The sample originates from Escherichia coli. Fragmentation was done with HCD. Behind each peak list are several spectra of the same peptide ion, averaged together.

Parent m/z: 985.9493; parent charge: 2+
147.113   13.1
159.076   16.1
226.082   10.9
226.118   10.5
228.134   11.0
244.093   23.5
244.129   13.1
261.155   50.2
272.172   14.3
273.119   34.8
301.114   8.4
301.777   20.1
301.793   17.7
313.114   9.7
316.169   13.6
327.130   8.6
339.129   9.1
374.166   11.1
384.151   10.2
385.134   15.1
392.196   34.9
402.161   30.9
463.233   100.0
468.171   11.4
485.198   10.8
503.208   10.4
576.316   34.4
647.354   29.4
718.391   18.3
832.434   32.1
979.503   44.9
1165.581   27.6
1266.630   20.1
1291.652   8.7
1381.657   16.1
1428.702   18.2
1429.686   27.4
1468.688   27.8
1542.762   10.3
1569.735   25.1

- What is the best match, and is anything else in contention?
  #1 TGNETSDTWFNAAIAMNK [near certain]

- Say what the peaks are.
  147.113 = y1 | 159.076 = b2 | 226.082 = internal-NE-H2O | 244.093 = internal-NE | 244.129 = y2-NH3 | 261.155 = y2 | 273.119 = b3 | 301.114 = internal-GNE | 316.169 = internal-IAM | 374.166 = a4 | 384.151 = b4-H2O | 385.134 = b4-NH3 | 392.196 = y3 | 402.161 = b4 | 463.233 = y4 | 485.198 = b5-H2O | 503.208 = b5 | 576.316 = y5 | 647.354 = y6 | 718.391 = y7 | 832.434 = y8 | 979.503 = y9 | 1165.581 = y10 | 1266.630 = y11 | 1381.657 = y12 | 1468.688 = y13 | 1569.735 = y14

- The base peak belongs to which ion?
  The ion y4 gives the peak at m/z 463.233; it corresponds to the last 4 residues (AMNK), charge 1+.